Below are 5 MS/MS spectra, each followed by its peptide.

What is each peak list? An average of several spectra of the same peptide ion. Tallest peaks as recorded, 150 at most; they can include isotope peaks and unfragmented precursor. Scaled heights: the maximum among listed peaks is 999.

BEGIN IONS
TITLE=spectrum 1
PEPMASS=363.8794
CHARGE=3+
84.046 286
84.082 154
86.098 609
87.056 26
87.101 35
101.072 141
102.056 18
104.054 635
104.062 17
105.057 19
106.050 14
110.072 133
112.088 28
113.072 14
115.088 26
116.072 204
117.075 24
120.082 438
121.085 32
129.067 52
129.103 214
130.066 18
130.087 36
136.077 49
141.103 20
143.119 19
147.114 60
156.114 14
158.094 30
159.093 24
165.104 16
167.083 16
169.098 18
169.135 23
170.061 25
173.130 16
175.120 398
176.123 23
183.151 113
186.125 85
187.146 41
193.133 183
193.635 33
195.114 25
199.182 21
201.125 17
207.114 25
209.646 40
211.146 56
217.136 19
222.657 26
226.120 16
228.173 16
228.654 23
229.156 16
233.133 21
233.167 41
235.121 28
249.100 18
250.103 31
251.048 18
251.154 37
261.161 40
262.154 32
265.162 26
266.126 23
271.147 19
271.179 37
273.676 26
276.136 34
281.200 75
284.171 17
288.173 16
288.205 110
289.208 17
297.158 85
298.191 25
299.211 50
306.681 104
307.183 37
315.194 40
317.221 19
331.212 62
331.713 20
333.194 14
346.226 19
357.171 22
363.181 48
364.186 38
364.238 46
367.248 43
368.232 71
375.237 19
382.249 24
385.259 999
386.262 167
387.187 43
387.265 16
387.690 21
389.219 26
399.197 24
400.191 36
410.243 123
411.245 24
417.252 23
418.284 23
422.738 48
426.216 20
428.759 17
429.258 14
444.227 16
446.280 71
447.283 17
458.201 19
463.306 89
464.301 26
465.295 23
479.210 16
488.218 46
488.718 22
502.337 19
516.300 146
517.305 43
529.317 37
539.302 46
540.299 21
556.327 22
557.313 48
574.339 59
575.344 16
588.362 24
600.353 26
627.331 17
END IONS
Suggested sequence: GKLFQMPIR
Conf.: 99%
Peak identities: imm(Q-NH3) at 84.046, imm(K-NH3) at 84.082, imm(L/I) at 86.098, imm(L/I) isotope at 87.101, imm(Q) at 101.072, imm(M) at 104.054, imm(M) isotope at 105.057, imm(R-NH3) at 112.088, imm(F) at 120.082, imm(F) isotope at 121.085, b3-H2O^2+ at 141.103, y1-NH3 at 158.094, b2-NH3 at 169.098, y1 at 175.120, y1 isotope at 176.123, internal PI-CO at 183.151, b2 at 186.125, y3^2+ at 193.133, y3^2+ isotope at 193.635, internal PI at 211.146, internal LF-CO at 233.167, internal LF at 261.161, y2-NH3 at 271.179, internal FQ at 276.136, b3-H2O at 281.200, y2 at 288.205, y2 isotope at 289.208, b3 at 299.211, y3-H2O at 367.248, y3-NH3 at 368.232, y3 at 385.259, y3 isotope at 386.262, y3 2nd isotope at 387.265, internal LFQ at 389.219, a4 at 418.284, b4 at 446.280, b4 isotope at 447.283, y4 at 516.300, y4 isotope at 517.305, b5-H2O at 556.327, b5-NH3 at 557.313, b5 at 574.339, b5 isotope at 575.344, y5-NH3 at 627.331

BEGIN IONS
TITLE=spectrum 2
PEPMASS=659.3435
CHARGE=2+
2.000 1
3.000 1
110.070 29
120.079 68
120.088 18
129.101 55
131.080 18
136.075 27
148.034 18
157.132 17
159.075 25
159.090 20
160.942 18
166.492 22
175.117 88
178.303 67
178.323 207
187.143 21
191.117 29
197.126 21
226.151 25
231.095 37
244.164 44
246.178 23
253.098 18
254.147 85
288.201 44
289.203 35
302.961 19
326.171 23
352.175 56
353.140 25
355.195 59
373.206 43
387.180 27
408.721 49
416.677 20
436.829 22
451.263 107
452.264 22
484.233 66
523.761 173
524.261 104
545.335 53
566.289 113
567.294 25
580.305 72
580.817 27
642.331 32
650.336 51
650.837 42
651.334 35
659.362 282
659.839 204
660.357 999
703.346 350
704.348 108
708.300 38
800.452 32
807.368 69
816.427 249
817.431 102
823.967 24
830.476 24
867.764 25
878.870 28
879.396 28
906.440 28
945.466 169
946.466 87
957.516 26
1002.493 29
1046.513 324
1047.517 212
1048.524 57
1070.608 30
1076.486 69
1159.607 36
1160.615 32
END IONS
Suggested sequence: GTITEIHDYLR
Conf.: 99%
Peak identities: imm(H) at 110.070, a2 at 131.080, imm(Y) at 136.075, b2 at 159.075, y1 at 175.117, internal TE at 231.095, a3 at 244.164, b3-H2O at 254.147, y2 at 288.201, y5^2+ at 352.175, b4-H2O at 355.195, b4 at 373.206, y6^2+ at 408.721, y3 at 451.263, y3 isotope at 452.264, b5-H2O at 484.233, y8^2+ at 523.761, y8^2+ isotope at 524.261, y4 at 566.289, y4 isotope at 567.294, y9^2+ at 580.305, y9^2+ isotope at 580.817, p-H2O^2+ at 650.336, p-H2O^2+ isotope at 650.837, p-H2O^2+ 2nd isotope at 651.334, y5 at 703.346, y5 isotope at 704.348, y6 at 816.427, y6 isotope at 817.431, y7 at 945.466, y7 isotope at 946.466, y8 at 1046.513, y8 isotope at 1047.517, y8 2nd isotope at 1048.524, y9 at 1159.607, y9 isotope at 1160.615

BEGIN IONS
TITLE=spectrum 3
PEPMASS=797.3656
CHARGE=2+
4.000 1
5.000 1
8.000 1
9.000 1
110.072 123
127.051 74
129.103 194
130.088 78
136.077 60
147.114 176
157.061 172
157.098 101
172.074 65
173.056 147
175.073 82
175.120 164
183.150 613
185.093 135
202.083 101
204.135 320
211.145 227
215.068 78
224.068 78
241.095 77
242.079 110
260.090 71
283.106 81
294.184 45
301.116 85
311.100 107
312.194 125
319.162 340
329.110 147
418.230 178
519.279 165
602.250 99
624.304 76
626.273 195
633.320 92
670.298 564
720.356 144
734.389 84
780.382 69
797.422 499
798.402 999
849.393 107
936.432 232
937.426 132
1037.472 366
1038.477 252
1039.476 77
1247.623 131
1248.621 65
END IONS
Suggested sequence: GN[+0.9840]SSPITSESNTVDGK
Conf.: 99%
Peak identities: y1-H2O at 129.103, y1-NH3 at 130.088, y1 at 147.114, internal SS-H2O at 157.061, internal SP-CO at 157.098, b2 at 173.056, internal SS at 175.073, internal PI-CO at 183.150, internal SP at 185.093, internal SN at 202.083, y2 at 204.135, internal PI at 211.145, b3-H2O at 242.079, b3 at 260.090, internal PIT-H2O at 294.184, internal PIT at 312.194, y3 at 319.162, b4-H2O at 329.110, y4 at 418.230, y5 at 519.279, y12^2+ at 624.304, y6 at 633.320, y7 at 720.356, y8 at 849.393, y9 at 936.432, y9 isotope at 937.426, y10 at 1037.472, y10 isotope at 1038.477, y10 2nd isotope at 1039.476, y12 at 1247.623, y12 isotope at 1248.621

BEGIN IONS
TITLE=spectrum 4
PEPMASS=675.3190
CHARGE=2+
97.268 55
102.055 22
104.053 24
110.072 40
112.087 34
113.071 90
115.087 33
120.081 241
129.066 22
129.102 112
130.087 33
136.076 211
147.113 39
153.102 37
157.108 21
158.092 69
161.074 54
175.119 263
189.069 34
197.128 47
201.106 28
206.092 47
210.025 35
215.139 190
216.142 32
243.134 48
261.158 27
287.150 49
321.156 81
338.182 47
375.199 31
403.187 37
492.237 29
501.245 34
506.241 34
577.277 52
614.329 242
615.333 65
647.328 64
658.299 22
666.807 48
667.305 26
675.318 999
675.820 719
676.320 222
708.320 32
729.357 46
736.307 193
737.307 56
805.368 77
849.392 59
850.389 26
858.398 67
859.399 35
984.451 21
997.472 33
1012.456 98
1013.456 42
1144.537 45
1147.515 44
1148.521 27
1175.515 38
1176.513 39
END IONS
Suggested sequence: GMFREDLYYR
Conf.: 99%
Peak identities: imm(E) at 102.055, imm(M) at 104.053, imm(R-NH3) at 112.087, imm(F) at 120.081, imm(Y) at 136.076, y1-H2O at 157.108, y1-NH3 at 158.092, a2 at 161.074, y1 at 175.119, b2 at 189.069, y2-NH3 at 321.156, y2 at 338.182, b4 at 492.237, y3 at 501.245, y4 at 614.329, y4 isotope at 615.333, p-NH3^2+ at 666.807, p-NH3^2+ isotope at 667.305, p^2+ at 675.318, p^2+ isotope at 675.820, p^2+ 2nd isotope at 676.320, a6 at 708.320, y5 at 729.357, b6 at 736.307, b6 isotope at 737.307, b7 at 849.392, b7 isotope at 850.389, y6 at 858.398, y6 isotope at 859.399, a8 at 984.451, y7-NH3 at 997.472, b8 at 1012.456, b8 isotope at 1013.456, y8-NH3 at 1144.537, a9 at 1147.515, a9 isotope at 1148.521, b9 at 1175.515, b9 isotope at 1176.513

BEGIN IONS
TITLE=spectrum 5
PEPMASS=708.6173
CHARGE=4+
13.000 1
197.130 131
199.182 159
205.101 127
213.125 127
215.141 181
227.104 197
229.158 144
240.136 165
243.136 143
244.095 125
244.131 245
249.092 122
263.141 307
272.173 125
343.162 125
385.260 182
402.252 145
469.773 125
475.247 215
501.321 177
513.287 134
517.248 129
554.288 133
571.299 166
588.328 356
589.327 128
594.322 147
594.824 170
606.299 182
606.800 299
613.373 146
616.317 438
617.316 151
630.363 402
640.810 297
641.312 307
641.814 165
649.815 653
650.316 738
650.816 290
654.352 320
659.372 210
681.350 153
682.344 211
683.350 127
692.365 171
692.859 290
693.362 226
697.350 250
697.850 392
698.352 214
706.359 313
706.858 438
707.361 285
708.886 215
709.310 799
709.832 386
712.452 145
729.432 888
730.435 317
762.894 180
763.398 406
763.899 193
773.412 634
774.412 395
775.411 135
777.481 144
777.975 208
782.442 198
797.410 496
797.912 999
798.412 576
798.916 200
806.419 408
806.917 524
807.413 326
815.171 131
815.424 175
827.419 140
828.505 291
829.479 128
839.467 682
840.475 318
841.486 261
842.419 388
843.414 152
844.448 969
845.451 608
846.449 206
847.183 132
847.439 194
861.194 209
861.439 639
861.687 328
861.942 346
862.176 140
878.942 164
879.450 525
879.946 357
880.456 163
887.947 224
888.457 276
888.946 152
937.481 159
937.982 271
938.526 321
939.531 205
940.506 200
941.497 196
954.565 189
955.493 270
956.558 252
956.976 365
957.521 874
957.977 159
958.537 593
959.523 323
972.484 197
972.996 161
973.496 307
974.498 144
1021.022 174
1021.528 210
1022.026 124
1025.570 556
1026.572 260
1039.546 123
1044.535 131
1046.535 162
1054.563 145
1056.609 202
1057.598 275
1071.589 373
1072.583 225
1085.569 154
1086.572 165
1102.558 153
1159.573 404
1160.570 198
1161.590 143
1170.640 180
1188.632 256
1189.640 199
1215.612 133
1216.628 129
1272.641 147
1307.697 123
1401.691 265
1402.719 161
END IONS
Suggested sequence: HN[+0.9840]ERLEFLGDSILSYVIANALYHR
Conf.: 99%
Peak identities: y3 at 475.247, y4-NH3 at 571.299, y4 at 588.328, y4 isotope at 589.327, b10^2+ at 606.800, b11-H2O^2+ at 641.312, b11-H2O^2+ isotope at 641.814, b11^2+ at 650.316, b11^2+ isotope at 650.816, y5 at 659.372, b12-H2O^2+ at 697.850, b12-H2O^2+ isotope at 698.352, b12^2+ at 706.858, b12^2+ isotope at 707.361, b13^2+ at 763.398, b13^2+ isotope at 763.899, y6 at 773.412, y6 isotope at 774.412, y6 2nd isotope at 775.411, b14-H2O^2+ at 797.912, b14-H2O^2+ isotope at 798.412, b14-H2O^2+ 2nd isotope at 798.916, b14^2+ at 806.917, b14^2+ isotope at 807.413, y7-NH3 at 827.419, y7 at 844.448, y7 isotope at 845.451, y7 2nd isotope at 846.449, y7 3rd isotope at 847.439, b15-H2O^2+ at 879.450, b15-H2O^2+ isotope at 879.946, b15-H2O^2+ 2nd isotope at 880.456, y16-NH3^2+ at 887.947, b15^2+ at 888.457, b15^2+ isotope at 888.946, b16^2+ at 937.982, y8-NH3 at 940.506, y8-NH3 isotope at 941.497, y8 at 957.521, y8 isotope at 958.537, b18-H2O^2+ at 1021.022, b18-H2O^2+ isotope at 1021.528, b18-H2O^2+ 2nd isotope at 1022.026, y9 at 1056.609, b21-NH3^2+ at 1170.640, y12-NH3 at 1402.719

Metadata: Biological source: Escherichia coli. The experiment used HCD for fragmentation.